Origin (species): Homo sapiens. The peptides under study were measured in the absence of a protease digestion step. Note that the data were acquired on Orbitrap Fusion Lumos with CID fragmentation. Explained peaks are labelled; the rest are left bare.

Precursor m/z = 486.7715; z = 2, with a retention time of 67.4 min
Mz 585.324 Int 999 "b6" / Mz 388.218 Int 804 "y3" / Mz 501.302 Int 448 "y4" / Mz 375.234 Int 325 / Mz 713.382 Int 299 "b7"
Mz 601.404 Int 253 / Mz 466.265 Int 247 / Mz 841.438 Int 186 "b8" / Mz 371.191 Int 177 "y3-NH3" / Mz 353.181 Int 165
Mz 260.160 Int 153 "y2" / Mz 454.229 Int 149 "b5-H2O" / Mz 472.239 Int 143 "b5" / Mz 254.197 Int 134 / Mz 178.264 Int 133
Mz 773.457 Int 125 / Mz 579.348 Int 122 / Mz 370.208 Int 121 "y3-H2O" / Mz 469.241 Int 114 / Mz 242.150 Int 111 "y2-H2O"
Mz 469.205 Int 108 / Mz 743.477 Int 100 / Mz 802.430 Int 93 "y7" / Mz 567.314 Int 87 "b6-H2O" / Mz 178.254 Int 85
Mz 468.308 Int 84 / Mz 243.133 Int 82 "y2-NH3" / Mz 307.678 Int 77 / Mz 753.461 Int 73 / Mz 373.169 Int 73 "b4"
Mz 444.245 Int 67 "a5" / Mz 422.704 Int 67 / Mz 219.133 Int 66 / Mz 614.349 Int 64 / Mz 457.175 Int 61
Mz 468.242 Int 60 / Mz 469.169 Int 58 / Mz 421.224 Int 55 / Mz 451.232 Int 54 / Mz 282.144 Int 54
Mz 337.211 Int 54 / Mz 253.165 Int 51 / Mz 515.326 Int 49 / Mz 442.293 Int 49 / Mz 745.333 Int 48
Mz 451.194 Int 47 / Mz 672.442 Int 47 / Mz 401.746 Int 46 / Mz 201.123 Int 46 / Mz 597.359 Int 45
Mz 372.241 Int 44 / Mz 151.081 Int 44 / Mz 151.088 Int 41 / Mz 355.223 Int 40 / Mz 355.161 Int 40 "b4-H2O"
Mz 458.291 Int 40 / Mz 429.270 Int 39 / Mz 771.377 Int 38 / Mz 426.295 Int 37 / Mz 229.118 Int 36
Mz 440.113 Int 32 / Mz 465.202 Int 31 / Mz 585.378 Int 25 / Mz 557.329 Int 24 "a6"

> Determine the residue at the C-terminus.
Leucine or isoleucine, i.e. L/I.

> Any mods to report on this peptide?
Nope.

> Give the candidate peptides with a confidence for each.
1. AVSDVIQQL (almost certain, 98%)
Another precursor seems to contribute: EVAALIRSL [z=2] - y2 219.133, b2 229.118, y3 375.234, b6 597.359, y5 601.404, y6 672.442, y7 743.477, b7 753.461